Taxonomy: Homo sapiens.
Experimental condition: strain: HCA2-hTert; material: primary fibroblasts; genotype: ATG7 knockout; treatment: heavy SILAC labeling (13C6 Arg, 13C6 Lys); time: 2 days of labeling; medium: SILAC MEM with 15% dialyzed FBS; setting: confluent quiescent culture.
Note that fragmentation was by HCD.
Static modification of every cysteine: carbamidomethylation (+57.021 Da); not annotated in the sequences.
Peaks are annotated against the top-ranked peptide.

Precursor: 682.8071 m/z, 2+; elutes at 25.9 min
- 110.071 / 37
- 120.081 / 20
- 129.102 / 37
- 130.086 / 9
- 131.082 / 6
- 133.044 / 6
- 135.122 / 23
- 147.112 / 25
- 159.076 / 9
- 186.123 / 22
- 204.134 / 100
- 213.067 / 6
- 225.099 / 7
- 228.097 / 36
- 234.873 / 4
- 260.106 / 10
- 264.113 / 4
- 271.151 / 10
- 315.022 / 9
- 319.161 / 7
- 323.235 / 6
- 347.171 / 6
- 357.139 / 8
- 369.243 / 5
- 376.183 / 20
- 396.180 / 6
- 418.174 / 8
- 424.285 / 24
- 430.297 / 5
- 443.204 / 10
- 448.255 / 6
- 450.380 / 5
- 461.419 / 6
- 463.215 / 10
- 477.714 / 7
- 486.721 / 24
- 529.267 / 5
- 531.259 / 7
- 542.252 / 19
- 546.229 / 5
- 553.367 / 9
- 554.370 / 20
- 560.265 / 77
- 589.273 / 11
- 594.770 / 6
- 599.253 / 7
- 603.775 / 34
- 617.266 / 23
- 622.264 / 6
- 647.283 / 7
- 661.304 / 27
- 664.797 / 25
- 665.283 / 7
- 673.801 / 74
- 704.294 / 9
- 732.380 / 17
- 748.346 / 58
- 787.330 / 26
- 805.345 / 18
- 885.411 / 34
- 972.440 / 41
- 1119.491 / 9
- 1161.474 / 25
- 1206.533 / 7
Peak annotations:
110.07  H immonium
120.08  F immonium
129.10  y1-H2O
130.09  y1-NH3
131.08  a2
147.11  y1
159.08  b2
186.12  y2-H2O
204.13  y2
225.10  SH internal
228.10  b3-H2O
319.16  y3
357.14  PSGN[Deamidated] internal
376.18  y4
443.20  y9 2+
463.22  y5
477.71  y10-H2O 2+
486.72  y10 2+
542.25  y6-H2O
560.27  y6
589.27  a6
594.77  y12-H2O 2+
599.25  b6-H2O
603.78  y12 2+
617.27  b6
647.28  y13 2+
661.30  y7
673.80  prec-H2O 2+
704.29  b7
748.35  y8
787.33  b8-H2O
805.35  b8
885.41  y9
972.44  y10
1119.49  y11
1161.47  b12
1206.53  y12
Possible identities: {"ASSFSHSTPSGN[Deamidated]GK": 0.99}
Monoisotopic mass: 1363.6004 Da | Species: Homo sapiens | Neutral mass: 1363.600 Da | Order not fixed by the main ion series: none